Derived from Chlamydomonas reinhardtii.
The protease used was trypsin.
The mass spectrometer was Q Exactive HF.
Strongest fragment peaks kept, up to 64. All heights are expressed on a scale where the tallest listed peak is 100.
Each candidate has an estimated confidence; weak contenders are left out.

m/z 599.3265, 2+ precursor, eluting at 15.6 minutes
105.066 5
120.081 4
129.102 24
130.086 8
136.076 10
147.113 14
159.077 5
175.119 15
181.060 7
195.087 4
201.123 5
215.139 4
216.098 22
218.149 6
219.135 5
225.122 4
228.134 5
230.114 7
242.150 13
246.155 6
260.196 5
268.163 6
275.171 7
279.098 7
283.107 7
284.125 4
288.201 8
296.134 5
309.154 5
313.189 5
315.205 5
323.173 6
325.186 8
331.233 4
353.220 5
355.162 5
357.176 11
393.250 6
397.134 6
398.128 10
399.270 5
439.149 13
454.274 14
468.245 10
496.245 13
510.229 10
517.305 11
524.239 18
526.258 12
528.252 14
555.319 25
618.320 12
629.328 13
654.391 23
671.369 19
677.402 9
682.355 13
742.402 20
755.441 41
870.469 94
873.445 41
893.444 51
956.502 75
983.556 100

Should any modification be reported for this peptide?
No, there is none to report.

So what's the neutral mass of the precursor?
The m/z less the proton mass (1.00728), all multiplied by 2, is 1196.638 Da.

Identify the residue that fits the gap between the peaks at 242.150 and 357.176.
The distance between the peaks is 115.026, which fits the residue mass of aspartate (D), 115.027.

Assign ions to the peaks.
129.102: y1-H2O | 130.086: y1-NH3 | 147.113: y1 | 225.122: b2-NH3 | 242.150: b2 | 275.171: y2 | 357.176: b3 | 517.305: y4 | 671.369: y6 | 742.402: y7 | 956.502: y9

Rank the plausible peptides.
1) LQDVAGPELQK	99%

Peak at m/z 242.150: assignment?
m/z 242.150 = b2; the first 2 residues (LQ), charge 1+.

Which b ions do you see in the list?
b2 and b3.